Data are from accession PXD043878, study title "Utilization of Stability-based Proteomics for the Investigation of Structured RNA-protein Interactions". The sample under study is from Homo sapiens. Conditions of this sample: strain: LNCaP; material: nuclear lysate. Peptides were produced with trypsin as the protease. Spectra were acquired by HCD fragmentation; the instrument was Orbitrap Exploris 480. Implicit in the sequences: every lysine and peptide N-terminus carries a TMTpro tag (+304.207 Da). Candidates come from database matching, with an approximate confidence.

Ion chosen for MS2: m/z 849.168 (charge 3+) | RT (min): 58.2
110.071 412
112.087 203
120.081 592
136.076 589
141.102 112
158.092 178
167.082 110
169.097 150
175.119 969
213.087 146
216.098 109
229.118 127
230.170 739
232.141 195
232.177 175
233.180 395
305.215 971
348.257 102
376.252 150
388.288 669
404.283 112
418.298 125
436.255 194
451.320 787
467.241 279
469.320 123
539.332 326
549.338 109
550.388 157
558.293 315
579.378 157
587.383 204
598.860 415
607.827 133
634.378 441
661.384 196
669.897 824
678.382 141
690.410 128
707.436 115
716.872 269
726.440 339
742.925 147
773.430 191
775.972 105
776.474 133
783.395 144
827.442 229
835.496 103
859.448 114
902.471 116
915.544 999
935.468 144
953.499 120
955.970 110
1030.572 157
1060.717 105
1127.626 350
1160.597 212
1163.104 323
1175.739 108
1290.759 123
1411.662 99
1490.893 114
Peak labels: 305.22 is whole tag, 436.26 is b1, 451.32 is y1, 549.34 is b2, 579.38 is y2, 678.38 is b3, 690.41 is y3-NH3, 707.44 is y3, 742.93 is b7^2, 835.50 is y4
Match: MLETKWSLLQQQK
How sure: fairly high, 90%
Mods: only the fixed ones
Theoretical neutral mass: 2544.4920 Da
Explained intensity: 17%
Backbone bonds with an ion: 8 of 12
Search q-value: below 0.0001
Protein match: Keratin, type II cytoskeletal 8 (KRT8, P05787)
Species: Homo sapiens
Observed mass: 2544.482 Da
Order not fixed by the main ion series: T4-S7